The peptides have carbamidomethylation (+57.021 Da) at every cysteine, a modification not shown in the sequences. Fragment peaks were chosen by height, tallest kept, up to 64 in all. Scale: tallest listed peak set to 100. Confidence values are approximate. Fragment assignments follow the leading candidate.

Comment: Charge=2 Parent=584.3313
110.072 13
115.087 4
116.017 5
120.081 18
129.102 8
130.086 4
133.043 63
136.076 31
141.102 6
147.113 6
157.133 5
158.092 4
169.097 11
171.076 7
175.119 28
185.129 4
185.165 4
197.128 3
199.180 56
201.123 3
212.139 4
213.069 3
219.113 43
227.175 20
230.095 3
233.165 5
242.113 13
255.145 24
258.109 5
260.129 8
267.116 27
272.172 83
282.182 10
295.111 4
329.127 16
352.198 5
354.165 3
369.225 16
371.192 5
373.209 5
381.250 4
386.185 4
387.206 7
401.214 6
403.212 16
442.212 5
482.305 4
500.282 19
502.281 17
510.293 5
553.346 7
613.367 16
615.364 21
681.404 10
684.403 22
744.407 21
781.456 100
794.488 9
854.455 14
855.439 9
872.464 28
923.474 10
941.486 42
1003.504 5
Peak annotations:
175.119	y1 +R
272.172	y2 +P
401.214	y3 +E
500.282	y4 +V
613.367	y5 +L
684.403	y6 +A
781.456	y7 +P
941.486	y8 +C
227.175	b2 +LI
387.206	b3 +C
158.092	y1-17
255.145	y2-17
923.474	y8-18
199.180	a2
141.102	int PA-28
157.133	int AL-28
169.097	int PA
185.129	int AL
282.182	int PAL
329.127	int CPA
381.250	int PALV
442.212	int ICPA
510.293	int PALVE
133.043	immonium C(cam)
Candidate sequences:
#1 LICPALVEPR (0.99)
Modified residues: only the fixed ones; Theoretical neutral mass: 1166.6482 Da; Precursor mass error: -0.1 ppm; Explained intensity: 57%

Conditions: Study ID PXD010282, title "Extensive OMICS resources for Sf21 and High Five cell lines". Organisms in this study: Spodoptera frugiperda and Trichoplusia ni. Experimental condition: strain: Sf21; material: cells; extract: tryptic peptides, high pH reversed-phase prefractionated; method: MaxQuant Andromeda peak list, HCD FTMS. Digestion protease: trypsin. Multiply charged fragments may be listed at their singly charged m/z, since the data were charge-deconvoluted.